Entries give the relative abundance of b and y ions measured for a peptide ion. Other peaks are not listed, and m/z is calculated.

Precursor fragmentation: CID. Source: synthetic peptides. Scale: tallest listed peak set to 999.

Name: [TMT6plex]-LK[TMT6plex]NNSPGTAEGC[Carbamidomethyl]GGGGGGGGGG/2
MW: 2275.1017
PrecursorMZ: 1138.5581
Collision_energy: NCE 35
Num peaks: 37
532.211 60 y9
589.232 160 y10
700.512 180 b2
749.263 60 y11
764.430 80 b11 2+
806.285 280 y12
814.555 120 b3
844.446 100 b12 2+
872.956 40 b13 2+
901.467 120 b14 2+
928.598 280 b4
929.978 220 b15 2+
935.327 80 y13
958.488 220 b16 2+
967.435 40 y21 2+
986.999 140 b17 2+
1006.364 280 y14
1015.630 999 b5
1044.021 360 b19 2+
1072.531 519 b20 2+
1101.042 380 b21 2+
1107.412 360 y15
1112.683 100 b6
1164.433 60 y16
1169.704 120 b7
1261.486 819 y17
1270.752 200 b8
1341.789 240 b9
1348.518 100 y18
1462.561 40 y19
1470.832 579 b10
1527.853 100 b11
1576.604 40 y20
1687.884 120 b12
1744.905 80 b13
1801.927 40 b14
1933.862 80 y21

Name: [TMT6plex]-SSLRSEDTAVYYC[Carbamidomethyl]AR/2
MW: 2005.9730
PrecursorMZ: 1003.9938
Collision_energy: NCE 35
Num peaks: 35
317.202 64 b1
404.234 102 b2
406.187 64 y3
502.764 77 b7 2+
517.318 179 b3
553.288 90 b8 2+
559.750 13 y9 2+
569.250 154 y4
588.807 128 b9 2+
624.272 115 y10 2+
638.341 205 b10 2+
667.788 26 y11 2+
673.419 320 b4
719.872 397 b11 2+
732.313 359 y5
745.838 102 y12 2+
760.451 115 b5
801.404 243 b12 2+
802.380 128 y13 2+
831.382 179 y6
845.896 102 y14 2+
881.419 230 b13 2+
889.494 999 b6
902.419 307 y7
916.938 512 b14 2+
1105.569 51 b8
1118.494 653 y9
1176.606 141 b9
1247.536 282 y10
1275.674 397 b10
1334.568 525 y11
1438.738 218 b11
1601.801 154 b12
1761.832 51 b13
1832.869 230 b14

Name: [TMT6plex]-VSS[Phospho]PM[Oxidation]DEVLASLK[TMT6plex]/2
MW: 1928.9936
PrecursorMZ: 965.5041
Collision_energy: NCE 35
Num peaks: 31
329.239 154 b1
376.276 625 y1
416.271 99 b2
430.294 22 y6 2+
489.360 165 y2
494.816 11 y7 2+
552.329 44 y8 2+
576.392 340 y3
583.269 66 b3
625.847 132 y9 2+
647.429 373 y4
674.373 110 y10 2+
680.322 176 b4
757.872 88 y11 2+
760.513 472 y5
801.388 77 y12 2+
827.357 198 b5
859.581 329 y6
942.384 713 b6
988.624 812 y7
1071.427 88 b7
1103.651 219 y8
1170.495 176 b8
1250.686 44 y9
1283.579 747 b9
1347.739 999 y10
1354.616 143 b10
1441.648 88 b11
1514.737 55 y11
1554.732 88 b12
1601.770 77 y12

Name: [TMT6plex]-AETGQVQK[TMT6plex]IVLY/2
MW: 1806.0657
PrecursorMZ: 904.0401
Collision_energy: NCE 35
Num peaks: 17
301.207 10 b1
430.250 40 b2
531.298 20 b3
588.319 10 b4
650.885 380 b8 2+
707.427 629 b9 2+
716.378 60 b5
756.961 999 b10 2+
813.503 809 b11 2+
815.446 70 b6
864.576 30 y5
943.505 40 b7
992.634 50 y6
1091.703 30 y7
1276.783 30 y9
1377.830 40 y10
1506.873 20 y11

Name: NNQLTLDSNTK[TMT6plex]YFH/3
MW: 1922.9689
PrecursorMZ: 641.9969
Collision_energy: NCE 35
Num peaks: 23
229.093 30 b2
303.145 30 y2
357.152 80 b3
412.237 20 y4 2+
462.761 20 y5 2+
466.208 30 y3
470.236 100 b4
519.782 60 y6 2+
563.298 130 y7 2+
571.283 60 b5
620.812 659 y8 2+
677.354 310 y9 2+
684.367 30 b6
727.878 809 y10 2+
729.891 40 b11 2+
784.420 799 y11 2+
799.394 40 b7
811.423 380 b12 2+
848.449 350 y12 2+
884.957 999 b13 2+
886.427 50 b8
924.514 10 y5
1000.469 10 b9

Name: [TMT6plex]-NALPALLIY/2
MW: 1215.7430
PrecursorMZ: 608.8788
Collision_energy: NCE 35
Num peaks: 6
295.165 300 y2
408.249 100 y3
528.334 200 b3
689.423 200 y6
809.508 400 b6
922.592 999 b7